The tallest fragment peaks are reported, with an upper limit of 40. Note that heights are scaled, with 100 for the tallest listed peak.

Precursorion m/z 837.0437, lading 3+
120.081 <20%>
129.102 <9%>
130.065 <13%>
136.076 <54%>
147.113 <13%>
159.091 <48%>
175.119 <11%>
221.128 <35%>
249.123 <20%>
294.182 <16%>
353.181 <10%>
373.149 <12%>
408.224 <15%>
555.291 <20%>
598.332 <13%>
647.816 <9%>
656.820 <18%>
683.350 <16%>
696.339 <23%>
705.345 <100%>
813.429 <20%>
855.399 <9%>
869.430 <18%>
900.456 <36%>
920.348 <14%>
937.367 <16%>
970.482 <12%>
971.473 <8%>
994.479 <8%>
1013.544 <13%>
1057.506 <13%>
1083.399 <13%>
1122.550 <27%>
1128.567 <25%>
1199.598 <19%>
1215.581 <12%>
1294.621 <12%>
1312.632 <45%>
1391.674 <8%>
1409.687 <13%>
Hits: {"TFMNEQGEYPPGTSTWQFNFK": "99%"}
Mods: none | Calculated mass: 2508.1056 Da | Intensity explained: 74% | Bond coverage: 13 of 20 | Protein match: CCR4-NOT transcription complex subunit 7 (CNOT7, Q9UIV1) | Position in protein: 80-100 | Taxon: Homo sapiens | Neutral mass: 2508.109 Da
What each peak is:
120.081 <20%> [immonium F]
129.102 <9%> [y1-H2O]
130.065 <13%> [n/a]
136.076 <54%> [immonium Y]
147.113 <13%> [y1]
159.091 <48%> [immonium W]
175.119 <11%> [n/a]
221.128 <35%> [a2]
249.123 <20%> [b2]
294.182 <16%> [y2]
353.181 <10%> [internal PPGT]
373.149 <12%> [n/a]
408.224 <15%> [y3]
555.291 <20%> [y4]
598.332 <13%> [n/a]
647.816 <9%> [y11-H2O^2]
656.820 <18%> [y11^2]
683.350 <16%> [y5]
696.339 <23%> [y12-H2O^2]
705.345 <100%> [y12^2]
813.429 <20%> [n/a]
855.399 <9%> [n/a]
869.430 <18%> [y6]
900.456 <36%> [n/a]
920.348 <14%> [b8-NH3]
937.367 <16%> [b8]
970.482 <12%> [y7]
971.473 <8%> [n/a]
994.479 <8%> [n/a]
1013.544 <13%> [n/a]
1057.506 <13%> [y8]
1083.399 <13%> [b9-NH3]
1122.550 <27%> [n/a]
1128.567 <25%> [n/a]
1199.598 <19%> [n/a]
1215.581 <12%> [y10]
1294.621 <12%> [y11-H2O]
1312.632 <45%> [y11]
1391.674 <8%> [y12-H2O]
1409.687 <13%> [y12]

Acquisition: The biological source of the sample is Homo sapiens. Fragmentation type: HCD.